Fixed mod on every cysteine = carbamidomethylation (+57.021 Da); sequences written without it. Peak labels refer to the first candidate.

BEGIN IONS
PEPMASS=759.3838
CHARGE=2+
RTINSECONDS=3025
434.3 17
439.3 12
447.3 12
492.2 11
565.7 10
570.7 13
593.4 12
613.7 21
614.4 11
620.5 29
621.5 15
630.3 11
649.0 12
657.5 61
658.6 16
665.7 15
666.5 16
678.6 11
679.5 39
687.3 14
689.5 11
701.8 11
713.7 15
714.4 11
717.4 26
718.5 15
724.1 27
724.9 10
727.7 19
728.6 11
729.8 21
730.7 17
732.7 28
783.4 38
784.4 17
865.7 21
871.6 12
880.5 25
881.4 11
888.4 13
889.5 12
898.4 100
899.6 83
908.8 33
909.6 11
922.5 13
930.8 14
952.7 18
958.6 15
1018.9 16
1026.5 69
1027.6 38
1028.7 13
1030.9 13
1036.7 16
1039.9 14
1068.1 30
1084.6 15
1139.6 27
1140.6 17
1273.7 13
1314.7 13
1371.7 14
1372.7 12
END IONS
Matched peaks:
mz,ion
434.3,y4
783.4,y6 +YW
898.4,y7 +D
1026.5,y8 +K
1139.6,y9 +L
657.5,y11++ +SS
492.2,b5
1084.6,b9
1371.7,b12 +STV
717.4,b7-H2O
620.5,y5 or b6
718.5,b7-H2O M+1
784.4,y6 M+1
1027.6,y8 M+1
1140.6,y9 M+1
1372.7,b12 M+1
Putative peptide: GFSSLKDYWSTVK
Confidence in the match: 99%
Elemental formula: C71H104N16O21
Cleavages seen: 7 of 12
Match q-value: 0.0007
Source protein: Apolipoprotein C-III (APOC3, P02656)
Measured neutral mass: 1516.753 Da
Peptide ends: one end was not made by the enzyme

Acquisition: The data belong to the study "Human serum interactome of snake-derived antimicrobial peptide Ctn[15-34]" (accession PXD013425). The origin of the sample is Homo sapiens. Conditions of this sample: material: serum; extract: affinity purification. The protease here was trypsin. Instrument: LTQ Orbitrap Velos (fragmentation by CID). Fragments were measured at unit resolution, so match them within 0.5 m/z.